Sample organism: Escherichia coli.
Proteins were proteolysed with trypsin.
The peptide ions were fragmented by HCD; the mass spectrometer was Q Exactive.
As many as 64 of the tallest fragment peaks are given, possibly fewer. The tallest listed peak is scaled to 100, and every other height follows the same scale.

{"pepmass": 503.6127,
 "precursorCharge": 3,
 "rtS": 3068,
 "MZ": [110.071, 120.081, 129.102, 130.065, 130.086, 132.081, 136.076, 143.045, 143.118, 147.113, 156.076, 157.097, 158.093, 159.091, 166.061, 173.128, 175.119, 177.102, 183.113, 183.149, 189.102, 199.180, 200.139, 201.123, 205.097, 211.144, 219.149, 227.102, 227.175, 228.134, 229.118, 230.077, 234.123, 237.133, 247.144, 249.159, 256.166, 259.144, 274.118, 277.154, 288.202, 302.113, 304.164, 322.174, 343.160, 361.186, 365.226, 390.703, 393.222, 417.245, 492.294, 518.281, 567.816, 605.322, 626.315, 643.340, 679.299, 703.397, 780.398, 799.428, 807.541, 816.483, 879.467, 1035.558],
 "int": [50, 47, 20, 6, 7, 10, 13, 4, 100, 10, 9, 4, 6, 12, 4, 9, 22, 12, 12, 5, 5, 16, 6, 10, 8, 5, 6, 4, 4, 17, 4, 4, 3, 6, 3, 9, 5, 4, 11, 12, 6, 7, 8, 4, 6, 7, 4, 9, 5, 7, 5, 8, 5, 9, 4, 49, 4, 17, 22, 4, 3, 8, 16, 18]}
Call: [Carbamidomethyl]-IGFVGVVHPELER
Conf.: 65%
Observed mass: 1507.816 Da
Assigned peaks: 110.07: immonium H, 120.08: immonium F, 129.10: internal VG-CO, 143.12: a1, 157.10: internal VG, 158.09: y1-NH3, 175.12: y1, 177.10: internal GF-CO, 200.14: a2, 205.10: internal GF, 219.15: internal FV-CO, 227.10: internal PE, 228.13: b2, 237.13: internal VH, 247.14: internal FV, 256.17: internal VGV, 304.16: y2, 322.17: y5 2+, 361.19: internal GFVG, 390.70: y6 2+, 393.22: internal GVVH, 417.25: y3, 518.28: y9 2+, 567.82: y10 2+, 626.32: y5-NH3, 643.34: y5, 780.40: y6, 879.47: y7, 1035.56: y9